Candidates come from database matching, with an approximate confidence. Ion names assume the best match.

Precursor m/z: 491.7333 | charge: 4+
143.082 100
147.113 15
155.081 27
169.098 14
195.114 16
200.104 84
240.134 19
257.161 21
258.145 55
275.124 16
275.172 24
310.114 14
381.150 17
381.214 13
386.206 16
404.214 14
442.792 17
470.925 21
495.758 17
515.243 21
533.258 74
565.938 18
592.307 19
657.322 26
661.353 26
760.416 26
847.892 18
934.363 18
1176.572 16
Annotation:
y1 +K: 147.113
y2 +Q: 275.172
y3 +E: 404.214
y4 +E: 533.258
y5 +K: 661.353
y6 +V: 760.416
y8++ +TE: 495.758
y10 +AD: 1176.572
y11++ +H: 657.322
b2 +AA: 143.082
b3 +G: 200.104
y2-H2O: 257.161
y2-NH3: 258.145
y3-H2O: 386.206
y4-H2O: 515.243
internal-HH: 275.124
internal-GDH: 310.114
internal-AGDH: 381.150
Best match: AAGAAGDHHADTEVKEEQK
Chance of being right: 99%
Modified residues: none
Elemental formula: C80H126N26O32
Precursor error: +0.5 ppm
Protein match: peptidylprolyl isomerase (FKBP4, A0A3Q2HX27)
Species: Equus caballus
Measured neutral mass: 1962.904 Da

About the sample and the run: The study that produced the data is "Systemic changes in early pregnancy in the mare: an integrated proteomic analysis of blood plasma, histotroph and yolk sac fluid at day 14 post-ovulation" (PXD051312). Source species: Equus caballus. The peptides result from digestion with trypsin. Frag. method: HCD.